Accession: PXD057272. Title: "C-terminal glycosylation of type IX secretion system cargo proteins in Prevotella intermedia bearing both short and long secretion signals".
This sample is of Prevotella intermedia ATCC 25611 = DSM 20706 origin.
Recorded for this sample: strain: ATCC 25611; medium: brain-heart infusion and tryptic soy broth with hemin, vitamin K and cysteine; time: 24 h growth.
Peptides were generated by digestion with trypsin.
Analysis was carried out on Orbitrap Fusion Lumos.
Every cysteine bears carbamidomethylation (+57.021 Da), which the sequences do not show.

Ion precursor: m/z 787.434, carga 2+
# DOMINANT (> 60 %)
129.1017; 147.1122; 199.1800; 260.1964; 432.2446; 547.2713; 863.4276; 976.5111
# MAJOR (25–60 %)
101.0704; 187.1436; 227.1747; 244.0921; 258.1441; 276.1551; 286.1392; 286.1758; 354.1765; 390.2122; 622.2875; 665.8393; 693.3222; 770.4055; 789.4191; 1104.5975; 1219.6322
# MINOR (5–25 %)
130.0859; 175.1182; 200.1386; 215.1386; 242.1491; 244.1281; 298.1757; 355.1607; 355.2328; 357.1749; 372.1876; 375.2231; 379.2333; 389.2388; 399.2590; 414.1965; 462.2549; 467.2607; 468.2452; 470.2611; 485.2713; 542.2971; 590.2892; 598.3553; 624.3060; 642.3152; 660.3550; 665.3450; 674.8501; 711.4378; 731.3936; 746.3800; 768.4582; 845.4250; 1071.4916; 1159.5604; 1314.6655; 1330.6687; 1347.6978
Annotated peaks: 147.1122 is y1 +K, 260.1964 is y2 +L, 375.2231 is y3 +D, 462.2549 is y4 +S, 622.2875 is y5 +C, 693.3222 is y6 +A, 863.4276 is y8 +GI, 976.5111 is y9 +L, 1104.5975 is y10 +K, 1219.6322 is y11 +D, 1347.6978 is y12 +Q, 227.1747 is b2 +II, 355.2328 is b3 +Q, 470.2611 is b4 +D, 598.3553 is b5 +K, 711.4378 is b6 +L, 768.4582 is b7 +G, 1314.6655 is b12, 129.1017 is y1-H2O, 130.0859 is y1-NH3, 845.4250 is y8-H2O, 1330.6687 is y12-NH3, 665.3450 is y12-H2O++, 665.8393 is y12-NH3++, 199.1800 is a2, 242.1491 is internal IQ, 244.0921 is internal QD, 244.1281 is internal DK, 357.1749 is internal IQD, 372.1876 is internal QDK, 485.2713 is internal IQDK, 101.0704 is imm(Q)
Best candidate: IIQDKLGIACSDLK (99%)
Elemental formula: C68H120N18O22S
Calculated monoisotopic mass: 1572.8545 Da
Share of listed intensity explained: 58%
Source protein: Aminomethyltransferase (gcvT, A0A246ET92)
Organism: Prevotella intermedia
Residues whose order the peaks leave open: none